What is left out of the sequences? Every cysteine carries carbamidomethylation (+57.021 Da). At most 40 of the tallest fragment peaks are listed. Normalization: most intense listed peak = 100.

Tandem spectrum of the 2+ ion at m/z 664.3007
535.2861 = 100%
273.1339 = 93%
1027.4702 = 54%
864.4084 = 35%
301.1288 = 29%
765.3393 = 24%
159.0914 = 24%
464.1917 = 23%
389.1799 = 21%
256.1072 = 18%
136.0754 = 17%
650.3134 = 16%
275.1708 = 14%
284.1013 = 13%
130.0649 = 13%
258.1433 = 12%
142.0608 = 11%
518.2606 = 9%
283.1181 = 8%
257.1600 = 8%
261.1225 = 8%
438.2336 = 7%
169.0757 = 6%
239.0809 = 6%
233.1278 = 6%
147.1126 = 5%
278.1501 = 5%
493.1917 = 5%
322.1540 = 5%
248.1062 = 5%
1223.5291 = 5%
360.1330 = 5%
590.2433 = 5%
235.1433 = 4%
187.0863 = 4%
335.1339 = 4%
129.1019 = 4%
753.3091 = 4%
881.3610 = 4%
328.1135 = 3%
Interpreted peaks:
| m/z | ion |
|---|---|
| 147.1126 | y1 +K |
| 275.1708 | y2 +Q |
| 438.2336 | y3 +Y |
| 535.2861 | y4 +P |
| 650.3134 | y5 +D |
| 765.3393 | y6 +D |
| 864.4084 | y7 +V |
| 1027.4702 | y8 +Y |
| 301.1288 | b2 +NW |
| 464.1917 | b3 +Y |
| 129.1019 | y1-H2O |
| 257.1600 | y2-H2O |
| 258.1433 | y2-NH3 |
| 518.2606 | y4-NH3 |
| 283.1181 | b2-H2O |
| 284.1013 | b2-NH3 |
| 273.1339 | a2 |
| 233.1278 | internal PY-CO |
| 261.1225 | internal PY |
| 328.1135 | internal DDP |
| 389.1799 | internal PYQ |
| 493.1917 | internal YVDD |
| 136.0754 | immonium Y |
| 159.0914 | immonium W |
Top hit: NWYVDDPYQK
Confidence in the match: 99%
Molecular formula: C62H82N14O19; Calculated monoisotopic mass: 1326.5881 Da; Precursor mass error: -0.9 ppm; Explained intensity: 84%; Observed mass: 1326.587 Da; Order not fixed by the main ion series: N1-W2

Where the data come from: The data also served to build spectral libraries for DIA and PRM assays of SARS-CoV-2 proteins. The proteins were cleaved with trypsin. The mass spectrometer used for acquisition was Orbitrap Fusion Lumos.